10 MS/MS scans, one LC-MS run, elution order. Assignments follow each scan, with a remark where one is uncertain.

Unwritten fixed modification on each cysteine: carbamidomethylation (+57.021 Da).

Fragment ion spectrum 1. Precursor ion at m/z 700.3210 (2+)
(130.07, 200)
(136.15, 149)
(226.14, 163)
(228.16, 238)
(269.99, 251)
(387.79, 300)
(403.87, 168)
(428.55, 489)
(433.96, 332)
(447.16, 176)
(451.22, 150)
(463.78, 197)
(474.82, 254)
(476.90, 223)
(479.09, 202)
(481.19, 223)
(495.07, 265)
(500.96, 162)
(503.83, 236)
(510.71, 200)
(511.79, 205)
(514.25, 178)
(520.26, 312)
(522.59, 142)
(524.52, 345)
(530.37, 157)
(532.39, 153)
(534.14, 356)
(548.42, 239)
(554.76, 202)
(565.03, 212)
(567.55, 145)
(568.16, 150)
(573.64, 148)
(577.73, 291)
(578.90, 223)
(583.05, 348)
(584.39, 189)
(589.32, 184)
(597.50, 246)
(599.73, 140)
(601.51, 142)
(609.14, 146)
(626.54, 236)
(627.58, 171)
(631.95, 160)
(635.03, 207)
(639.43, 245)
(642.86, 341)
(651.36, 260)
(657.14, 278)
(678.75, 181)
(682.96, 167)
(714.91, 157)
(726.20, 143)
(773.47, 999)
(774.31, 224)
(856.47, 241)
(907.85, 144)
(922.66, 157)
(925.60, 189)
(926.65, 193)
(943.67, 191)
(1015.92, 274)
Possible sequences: {"ISSAST[Phospho]PQTSQGR": "85%", "ISSAS[Phospho]TPQTSQGR": "10%"}
Mass error: +9.6 ppm; Bonds covered: 3 of 12; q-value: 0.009; Protein match: LAS seventeen-binding protein 3 (LSB3, P43603); Organism: Saccharomyces cerevisiae
Ion assignments, assuming the first: {"y4": 447.16, "y5": 548.42, "y7": 773.47, "y8-H3PO4": 856.47, "b6-H2O": 609.14, "parent-H3PO4(2+)": 651.36, "y7 M+1": 774.31}

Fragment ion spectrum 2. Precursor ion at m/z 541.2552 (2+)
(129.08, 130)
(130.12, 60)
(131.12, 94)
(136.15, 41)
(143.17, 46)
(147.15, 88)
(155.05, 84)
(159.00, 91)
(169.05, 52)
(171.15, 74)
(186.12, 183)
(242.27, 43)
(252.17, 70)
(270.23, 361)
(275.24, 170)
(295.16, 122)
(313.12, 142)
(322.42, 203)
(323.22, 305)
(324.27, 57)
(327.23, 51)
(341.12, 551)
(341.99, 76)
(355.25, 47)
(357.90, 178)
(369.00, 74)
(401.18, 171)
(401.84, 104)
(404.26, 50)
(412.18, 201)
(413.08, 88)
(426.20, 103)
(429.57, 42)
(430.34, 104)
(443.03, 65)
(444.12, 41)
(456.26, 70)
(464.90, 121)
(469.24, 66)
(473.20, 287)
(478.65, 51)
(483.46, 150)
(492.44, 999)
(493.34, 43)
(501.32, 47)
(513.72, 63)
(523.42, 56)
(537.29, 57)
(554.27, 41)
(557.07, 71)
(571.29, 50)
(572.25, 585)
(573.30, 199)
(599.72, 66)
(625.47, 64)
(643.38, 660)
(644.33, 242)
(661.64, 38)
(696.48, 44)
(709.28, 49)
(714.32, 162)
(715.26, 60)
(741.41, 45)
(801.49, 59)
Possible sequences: {"[Gln->pyro-Glu]-QASAAVS[Phospho]EKK": "99%"}
Mass error: +9.8 ppm; Bonds covered: 7 of 9; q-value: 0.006; Protein match: Protein ZEO1 (ZEO1, Q08245); Organism: Saccharomyces cerevisiae
Ion assignments: {"y1": 147.15, "y2": 275.24, "y3": 404.26, "y4": 571.29, "y6": 741.41, "b3": 270.23, "b4": 341.12, "b5": 412.18, "y1-H2O": 129.08, "y4-H3PO4": 473.20, "y4-NH3": 554.27, "y5-H3PO4": 572.25, "y6-H3PO4": 643.38, "y6-H3PO4(2+)": 322.42, "y7-H3PO4": 714.32, "y7-H3PO4(2+)": 357.90, "y8-H3PO4": 801.49, "b3-H2O": 252.17, "b4-H2O": 323.22, "b8-H3PO4": 709.28, "a2": 155.05, "a3": 242.27, "a4": 313.12, "parent-H3PO4(2+)": 492.44, "y5-H3PO4 M+1": 573.30, "y6-H3PO4 M+1": 644.33, "y7-H3PO4 M+1": 715.26}

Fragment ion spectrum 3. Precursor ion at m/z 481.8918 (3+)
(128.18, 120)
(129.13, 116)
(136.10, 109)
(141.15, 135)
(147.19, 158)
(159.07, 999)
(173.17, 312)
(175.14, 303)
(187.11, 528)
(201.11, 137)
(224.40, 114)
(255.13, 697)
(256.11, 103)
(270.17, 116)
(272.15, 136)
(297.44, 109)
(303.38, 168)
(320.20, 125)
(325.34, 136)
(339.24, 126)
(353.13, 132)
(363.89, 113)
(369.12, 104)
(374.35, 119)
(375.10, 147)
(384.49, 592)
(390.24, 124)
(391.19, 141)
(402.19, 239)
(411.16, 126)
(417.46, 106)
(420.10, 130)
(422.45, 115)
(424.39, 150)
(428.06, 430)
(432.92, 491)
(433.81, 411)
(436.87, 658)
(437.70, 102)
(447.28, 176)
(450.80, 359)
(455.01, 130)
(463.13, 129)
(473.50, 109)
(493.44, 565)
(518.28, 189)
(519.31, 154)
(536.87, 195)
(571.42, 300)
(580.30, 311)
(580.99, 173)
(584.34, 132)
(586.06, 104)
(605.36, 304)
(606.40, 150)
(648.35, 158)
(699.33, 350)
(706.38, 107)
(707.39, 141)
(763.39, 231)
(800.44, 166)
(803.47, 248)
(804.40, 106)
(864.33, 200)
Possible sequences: {"DASSLS[Phospho]PTSAGSRK": "98%"}
Mass error: +9.2 ppm; Bonds covered: 10 of 13; Protein match: Bromodomain-containing factor 1 (BDF1, P35817); Organism: Saccharomyces cerevisiae
Ion assignments: {"y1": 147.19, "y3": 390.24, "y4": 447.28, "y4(2+)": 224.40, "y5": 518.28, "y6": 605.36, "y7": 706.38, "y8": 803.47, "y8(2+)": 402.19, "y11(2+)": 586.06, "b2": 187.11, "b12(2+)": 571.42, "y9-H3PO4(2+)": 436.87, "y10-H3PO4(2+)": 493.44, "y11-H3PO4(2+)": 536.87, "y12-H3PO4(2+)": 580.30, "a2": 159.07, "y2 or y6(2+)": 303.38, "b8(2+) or y12(3+)": 420.10, "y6 M+1": 606.40, "y8 M+1": 804.40}

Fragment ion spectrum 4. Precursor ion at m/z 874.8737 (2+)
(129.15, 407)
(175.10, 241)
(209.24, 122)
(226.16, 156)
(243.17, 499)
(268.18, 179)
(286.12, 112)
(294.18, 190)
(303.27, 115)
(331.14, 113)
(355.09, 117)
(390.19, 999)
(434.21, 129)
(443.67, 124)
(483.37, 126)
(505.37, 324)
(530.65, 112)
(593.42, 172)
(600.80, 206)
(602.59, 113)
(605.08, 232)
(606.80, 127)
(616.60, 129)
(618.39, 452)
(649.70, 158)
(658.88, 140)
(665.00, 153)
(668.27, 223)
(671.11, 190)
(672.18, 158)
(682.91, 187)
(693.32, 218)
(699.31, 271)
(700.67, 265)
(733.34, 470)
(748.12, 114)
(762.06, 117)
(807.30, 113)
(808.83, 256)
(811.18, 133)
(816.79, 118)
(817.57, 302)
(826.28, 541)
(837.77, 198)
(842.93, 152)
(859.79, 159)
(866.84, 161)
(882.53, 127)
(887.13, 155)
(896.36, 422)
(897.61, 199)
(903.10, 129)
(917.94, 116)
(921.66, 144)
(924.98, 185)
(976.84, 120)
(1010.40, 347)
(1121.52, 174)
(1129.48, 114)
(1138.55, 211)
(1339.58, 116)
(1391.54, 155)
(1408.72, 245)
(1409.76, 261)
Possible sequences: {"KNS[Phospho]SNQNYDIDSGAR": "90%", "KNSS[Phospho]NQNYDIDSGAR": "5%"}
Mass error: +9.5 ppm; Bonds covered: 11 of 14; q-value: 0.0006; Protein match: Flocculation suppression protein (SFL1, P20134); Organism: Saccharomyces cerevisiae
Ion assignments, assuming the first: {"y1": 175.10, "y3": 303.27, "y4": 390.19, "y5": 505.37, "y6": 618.39, "y7": 733.34, "y8": 896.36, "y9": 1010.40, "y10": 1138.55, "y12": 1339.58, "b2": 243.17, "y3-NH3": 286.12, "y10-NH3": 1121.52, "y14-H3PO4(2+)": 762.06, "b2-NH3": 226.16, "parent-H3PO4(2+)": 826.28}

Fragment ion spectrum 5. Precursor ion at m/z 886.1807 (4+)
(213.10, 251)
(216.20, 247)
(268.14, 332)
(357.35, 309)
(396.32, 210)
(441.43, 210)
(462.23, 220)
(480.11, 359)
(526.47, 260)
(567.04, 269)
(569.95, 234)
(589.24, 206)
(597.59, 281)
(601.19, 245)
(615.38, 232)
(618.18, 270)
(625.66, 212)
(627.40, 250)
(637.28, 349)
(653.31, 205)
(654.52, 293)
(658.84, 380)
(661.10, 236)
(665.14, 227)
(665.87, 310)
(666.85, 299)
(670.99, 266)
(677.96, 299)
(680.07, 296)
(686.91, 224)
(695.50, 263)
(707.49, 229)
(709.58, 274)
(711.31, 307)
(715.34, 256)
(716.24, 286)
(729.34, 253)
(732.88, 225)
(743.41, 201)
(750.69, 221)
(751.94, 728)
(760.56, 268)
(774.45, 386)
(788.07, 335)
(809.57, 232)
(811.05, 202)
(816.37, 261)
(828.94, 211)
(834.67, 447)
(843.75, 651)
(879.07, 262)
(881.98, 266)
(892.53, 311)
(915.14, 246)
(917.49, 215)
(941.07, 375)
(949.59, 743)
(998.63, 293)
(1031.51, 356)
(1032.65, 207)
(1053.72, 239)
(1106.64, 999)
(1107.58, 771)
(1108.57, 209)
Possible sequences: {"RSLPSSSTTNTNSNVPDPS[Phospho]TPSKPNLEVNHQR": "45%", "RSLPSSSTTNTNSNVPDPST[Phospho]PSKPNLEVNHQR": "40%", "RSLPSSSTTNTNSNVPDPSTPS[Phospho]KPNLEVNHQR": "10%"}
Protein match: Serine/threonine-protein phosphatase PP-Z1 (PPZ1, P26570); Organism: Saccharomyces cerevisiae
Ion assignments, assuming the first: {"y5": 653.31, "y9": 1106.64, "y10(2+)": 618.18, "y15(2+)": 892.53, "y17(2+)": 998.63, "b3": 357.35, "b7": 715.34, "b8": 816.37, "b9": 917.49, "b10": 1031.51, "b11(2+)": 567.04, "b20-H2O(2+)": 1053.72, "a2": 216.20, "y17-H3PO4(2+) or y16(2+)": 949.59, "parent-H2O(4+)": 881.98, "b10 M+1": 1032.65, "y9 M+1": 1107.58}

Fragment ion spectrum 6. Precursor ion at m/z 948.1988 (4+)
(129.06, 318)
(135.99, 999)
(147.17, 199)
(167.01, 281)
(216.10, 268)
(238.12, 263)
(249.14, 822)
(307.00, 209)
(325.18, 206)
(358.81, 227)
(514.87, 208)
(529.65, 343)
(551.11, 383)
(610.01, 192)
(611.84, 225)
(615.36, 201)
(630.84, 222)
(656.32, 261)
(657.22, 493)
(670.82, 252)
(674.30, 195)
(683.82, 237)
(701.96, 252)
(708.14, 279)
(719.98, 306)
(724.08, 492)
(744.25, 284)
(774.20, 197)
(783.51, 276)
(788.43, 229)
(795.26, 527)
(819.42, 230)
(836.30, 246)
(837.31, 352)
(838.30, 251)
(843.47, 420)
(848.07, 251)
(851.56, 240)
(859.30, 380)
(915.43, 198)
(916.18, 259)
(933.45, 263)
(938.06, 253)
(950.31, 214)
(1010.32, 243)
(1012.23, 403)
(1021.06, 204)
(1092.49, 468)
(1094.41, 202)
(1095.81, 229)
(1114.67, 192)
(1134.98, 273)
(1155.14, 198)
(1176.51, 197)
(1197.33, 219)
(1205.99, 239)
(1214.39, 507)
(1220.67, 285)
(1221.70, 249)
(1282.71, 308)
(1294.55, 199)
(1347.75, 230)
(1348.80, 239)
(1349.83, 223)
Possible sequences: {"YLDDDTNIPSASATTSDNNTETDKKPSITSSSATNK": "90%"}
Mass error: +8.2 ppm; Bonds covered: 10 of 35; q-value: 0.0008; Protein match: AP-1 complex subunit mu-1-I (APM1, Q00776); Organism: Saccharomyces cerevisiae
Ion assignments: {"y1": 147.17, "y8": 795.26, "y11": 1092.49, "y12": 1220.67, "y13": 1348.80, "y19(2+)": 1012.23, "y23(2+)": 1214.39, "y27(3+)": 915.43, "b7": 837.31, "b8": 950.31, "y1-H2O": 129.06, "a2": 249.14, "Imm-Y": 135.99}

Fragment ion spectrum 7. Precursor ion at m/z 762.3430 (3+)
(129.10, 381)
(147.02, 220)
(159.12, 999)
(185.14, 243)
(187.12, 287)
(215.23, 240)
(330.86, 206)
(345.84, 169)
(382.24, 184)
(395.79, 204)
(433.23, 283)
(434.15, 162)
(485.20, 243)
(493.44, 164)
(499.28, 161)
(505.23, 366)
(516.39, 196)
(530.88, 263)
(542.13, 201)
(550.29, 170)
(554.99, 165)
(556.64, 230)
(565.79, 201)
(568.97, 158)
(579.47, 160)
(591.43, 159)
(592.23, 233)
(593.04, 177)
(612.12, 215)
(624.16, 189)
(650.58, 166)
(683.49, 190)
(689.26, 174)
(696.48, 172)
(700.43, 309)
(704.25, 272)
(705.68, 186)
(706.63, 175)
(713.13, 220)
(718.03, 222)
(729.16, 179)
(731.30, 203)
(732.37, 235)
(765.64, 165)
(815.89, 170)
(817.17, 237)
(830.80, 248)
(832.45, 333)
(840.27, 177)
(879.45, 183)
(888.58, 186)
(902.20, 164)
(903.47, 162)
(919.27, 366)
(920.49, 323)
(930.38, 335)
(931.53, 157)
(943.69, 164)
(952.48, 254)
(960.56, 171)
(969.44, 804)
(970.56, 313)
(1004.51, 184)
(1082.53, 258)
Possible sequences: {"SANHTLTDELTTATTNT[Phospho]NGDK": "70%", "SANHTLTDELTTATT[Phospho]NTNGDK": "25%"}
Protein match: GTP-binding protein RHO5 (RHO5, P53879); Organism: Saccharomyces cerevisiae
Ion assignments, assuming the first: {"y1": 147.02, "y4": 433.23, "y8": 930.38, "b2": 159.12, "b9": 969.44, "b9(2+)": 485.20, "b10": 1082.53, "b11(2+)": 592.23, "b14(2+)": 729.16, "y1-H2O": 129.10, "y7-H3PO4": 731.30, "y8-H3PO4": 832.45, "y9-H3PO4": 903.47, "y10-H3PO4": 1004.51, "a4": 382.24, "y8 M+1": 931.53, "b9 M+1": 970.56}

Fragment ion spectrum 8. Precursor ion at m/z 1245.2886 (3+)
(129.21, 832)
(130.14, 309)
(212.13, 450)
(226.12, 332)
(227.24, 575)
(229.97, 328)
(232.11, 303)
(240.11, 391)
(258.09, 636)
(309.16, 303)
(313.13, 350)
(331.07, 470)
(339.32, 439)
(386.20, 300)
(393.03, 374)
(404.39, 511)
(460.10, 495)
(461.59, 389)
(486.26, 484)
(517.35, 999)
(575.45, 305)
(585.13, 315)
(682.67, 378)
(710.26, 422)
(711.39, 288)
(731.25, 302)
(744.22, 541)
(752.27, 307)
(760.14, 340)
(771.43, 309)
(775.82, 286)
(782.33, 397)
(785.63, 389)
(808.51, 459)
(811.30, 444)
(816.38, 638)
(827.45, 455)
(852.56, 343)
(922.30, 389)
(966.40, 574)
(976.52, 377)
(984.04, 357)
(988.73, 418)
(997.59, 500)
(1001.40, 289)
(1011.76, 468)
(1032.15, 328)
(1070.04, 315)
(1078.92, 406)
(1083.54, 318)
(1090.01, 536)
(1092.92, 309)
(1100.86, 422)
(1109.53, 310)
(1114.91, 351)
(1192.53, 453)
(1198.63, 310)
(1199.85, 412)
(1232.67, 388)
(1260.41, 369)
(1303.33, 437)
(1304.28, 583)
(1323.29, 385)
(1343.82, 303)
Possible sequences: {"SGSVEQEVSKS[Phospho]PTRVPEVSTPQLQDEQTLIQEK": "65%", "SGSVEQEVS[Phospho]KSPTRVPEVSTPQLQDEQTLIQEK": "10%", "SGSVEQEVSKSPTRVPEVST[Phospho]PQLQDEQTLIQEK": "5%", "SGSVEQEVSKSPTRVPEVS[Phospho]TPQLQDEQTLIQEK": "5%"}
Protein match: BEM1-interacting protein 1 (BOI1, P38041); Organism: Saccharomyces cerevisiae
Ion assignments, assuming the first: {"y3": 404.39, "y4": 517.35, "y6": 731.25, "y8": 988.73, "b3": 232.11, "b4": 331.07, "b5": 460.10, "b8": 816.38, "b11": 1198.63}

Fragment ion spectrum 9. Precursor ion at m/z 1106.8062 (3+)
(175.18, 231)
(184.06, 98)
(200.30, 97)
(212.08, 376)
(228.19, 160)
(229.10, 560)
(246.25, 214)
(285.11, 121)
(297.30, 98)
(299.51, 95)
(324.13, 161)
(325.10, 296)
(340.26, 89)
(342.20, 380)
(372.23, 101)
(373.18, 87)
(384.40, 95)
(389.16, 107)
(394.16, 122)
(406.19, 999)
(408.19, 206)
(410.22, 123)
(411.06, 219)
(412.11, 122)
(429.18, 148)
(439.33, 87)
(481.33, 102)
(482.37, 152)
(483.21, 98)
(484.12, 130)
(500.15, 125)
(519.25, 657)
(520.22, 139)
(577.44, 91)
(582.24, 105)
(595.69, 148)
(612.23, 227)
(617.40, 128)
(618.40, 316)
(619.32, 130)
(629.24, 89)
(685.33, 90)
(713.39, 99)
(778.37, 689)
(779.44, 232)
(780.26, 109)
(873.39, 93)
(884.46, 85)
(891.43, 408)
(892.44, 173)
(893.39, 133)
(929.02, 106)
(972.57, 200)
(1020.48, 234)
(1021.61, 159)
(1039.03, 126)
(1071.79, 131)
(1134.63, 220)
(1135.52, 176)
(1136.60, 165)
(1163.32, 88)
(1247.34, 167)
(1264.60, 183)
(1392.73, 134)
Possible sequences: {"NNLSAEPNLTTSS[Phospho]ADDTDEENELCVICAR": "25%", "NNLSAEPNLT[Phospho]TSSADDTDEENELCVICAR": "20%", "NNLSAEPNLTTSSADDT[Phospho]DEENELCVICAR": "15%", "NNLSAEPNLTT[Phospho]SSADDTDEENELCVICAR": "15%"}
Ion assignments, assuming the first: {"y1": 175.18, "y2": 246.25, "y3": 406.19, "y4": 519.25, "y5": 618.40, "y6": 778.37, "y7": 891.43, "y8": 1020.48, "y11": 1392.73, "y17(2+)": 1039.03, "b2": 229.10, "b3": 342.20, "b4": 429.18, "b6": 629.24, "y2-H2O": 228.19, "y3-NH3": 389.16, "b2-NH3": 212.08, "b3-H2O": 324.13, "b6-NH3": 612.23, "y9 or y20-H3PO4(2+)": 1134.63, "y4 M+1": 520.22, "y5 M+1": 619.32, "y6 M+1": 779.44, "y7 M+1": 892.44, "y8 M+1": 1021.61}

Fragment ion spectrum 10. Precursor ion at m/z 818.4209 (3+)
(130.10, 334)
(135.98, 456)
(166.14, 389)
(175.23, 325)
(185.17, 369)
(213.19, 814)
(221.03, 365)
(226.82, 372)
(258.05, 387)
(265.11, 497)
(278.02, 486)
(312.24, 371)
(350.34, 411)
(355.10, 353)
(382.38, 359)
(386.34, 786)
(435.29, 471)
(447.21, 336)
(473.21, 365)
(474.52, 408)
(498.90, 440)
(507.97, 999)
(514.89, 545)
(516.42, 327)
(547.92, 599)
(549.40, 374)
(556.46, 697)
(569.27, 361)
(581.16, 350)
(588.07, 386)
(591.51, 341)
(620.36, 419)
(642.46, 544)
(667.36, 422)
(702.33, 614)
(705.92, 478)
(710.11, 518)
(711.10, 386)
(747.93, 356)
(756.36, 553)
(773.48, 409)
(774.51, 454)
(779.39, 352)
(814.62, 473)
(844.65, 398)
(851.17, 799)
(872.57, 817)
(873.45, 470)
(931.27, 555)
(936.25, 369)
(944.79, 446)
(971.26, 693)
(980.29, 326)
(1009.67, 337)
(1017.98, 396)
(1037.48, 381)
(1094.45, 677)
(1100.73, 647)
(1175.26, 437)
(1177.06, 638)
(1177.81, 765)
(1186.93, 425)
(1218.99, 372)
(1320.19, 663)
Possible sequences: {"RTQST[Phospho]QENSLQEVVAIDTLLK": "50%", "RTQSTQENS[Phospho]LQEVVAIDTLLK": "30%", "RTQS[Phospho]TQENSLQEVVAIDTLLK": "20%"}
Protein match: Protein SRL3 (SRL3, P36167); Organism: Saccharomyces cerevisiae
Ion assignments, assuming the first: {"y4": 474.52, "y6": 702.33, "y7": 773.48, "y8": 872.57, "y10": 1100.73, "b2": 258.05, "b3": 386.34, "b4": 473.21, "b9-H3PO4(2+)": 507.97, "y8 M+1": 873.45}

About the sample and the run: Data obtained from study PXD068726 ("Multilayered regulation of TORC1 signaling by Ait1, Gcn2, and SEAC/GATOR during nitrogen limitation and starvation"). The sample was prepared from Saccharomyces cerevisiae. The digest was prepared with trypsin. What were the spectra measured on? Orbitrap Fusion Lumos. Expect fragment mass errors of up to 0.5 m/z.